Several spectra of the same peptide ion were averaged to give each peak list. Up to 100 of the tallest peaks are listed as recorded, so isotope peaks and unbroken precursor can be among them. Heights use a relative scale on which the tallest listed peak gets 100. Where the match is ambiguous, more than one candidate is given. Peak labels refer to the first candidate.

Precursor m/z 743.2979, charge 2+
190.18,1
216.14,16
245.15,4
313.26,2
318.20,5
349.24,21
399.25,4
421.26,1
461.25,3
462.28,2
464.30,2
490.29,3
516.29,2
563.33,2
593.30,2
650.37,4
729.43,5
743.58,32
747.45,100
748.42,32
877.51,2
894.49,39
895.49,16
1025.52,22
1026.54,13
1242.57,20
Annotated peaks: 349.24 is y3, 464.30 is y4, 650.37 is y6, 747.45 is y7, 894.49 is y8, 1025.52 is y9, 593.30 is y10(2+), 1242.57 is y11, 461.25 is b4, 245.15 is y2-17, 729.43 is y7-18, 877.51 is y8-17, 216.14 is a2, 748.42 is y7 M+1, 895.49 is y8 M+1, 1026.54 is y9 M+1
Putative peptide: GWGC[Carbamidomethyl]MFPEGDSSR
ID confidence: firm, 99%
PTMs: carbamidomethylation on C4 | Elemental formula: C62H88N18O21S2 | Intensity explained: 85% | From protein: Methylenetetrahydrofolate reductase (NADH) 1 (Q9SE94) | Protein positions: 550-562 | Taxon: Zea mays

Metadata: The specimen is from Zea mays. Fragmentation by HCD. Fragment masses are of low resolution, good to about 0.5 m/z.